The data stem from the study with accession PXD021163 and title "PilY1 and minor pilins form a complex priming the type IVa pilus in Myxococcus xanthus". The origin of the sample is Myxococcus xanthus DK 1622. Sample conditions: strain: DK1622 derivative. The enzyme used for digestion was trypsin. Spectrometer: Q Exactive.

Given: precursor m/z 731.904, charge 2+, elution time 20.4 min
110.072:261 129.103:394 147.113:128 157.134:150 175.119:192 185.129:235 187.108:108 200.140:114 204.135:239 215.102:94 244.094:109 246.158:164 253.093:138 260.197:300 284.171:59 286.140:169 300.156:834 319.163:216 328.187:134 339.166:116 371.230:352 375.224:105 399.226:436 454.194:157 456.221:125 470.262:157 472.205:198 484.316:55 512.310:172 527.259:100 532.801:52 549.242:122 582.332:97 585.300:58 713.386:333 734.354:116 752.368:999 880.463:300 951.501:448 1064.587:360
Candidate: LADVLAKPQAHDGK (firm, 99%)
Share of listed intensity explained: 78%; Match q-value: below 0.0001; Taxon: Myxococcus xanthus; Precursor neutral mass: 1461.793 Da; Stretches of unproven order: L1-A2, P8-Q9
Ion assignments:
| m/z | ion |
|---|---|
| 110.072 | imm. H |
| 129.103 | y1-H2O |
| 147.113 | y1 |
| 157.134 | a2 |
| 185.129 | b2 |
| 187.108 | y2-NH3 |
| 200.140 | internal AK |
| 204.135 | y2 |
| 215.102 | internal DV |
| 253.093 | internal HD |
| 286.140 | internal ADV |
| 300.156 | b3 |
| 319.163 | y3 |
| 328.187 | internal DVL |
| 371.230 | a4 |
| 399.226 | b4 |
| 456.221 | y4 |
| 484.316 | a5 |
| 512.310 | b5 |
| 527.259 | y5 |
| 532.801 | y10(2+) |
| 549.242 | internal PQAHD |
| 582.332 | y11(2+) |
| 734.354 | y7-H2O |
| 752.368 | y7 |
| 880.463 | y8 |
| 951.501 | y9 |
| 1064.587 | y10 |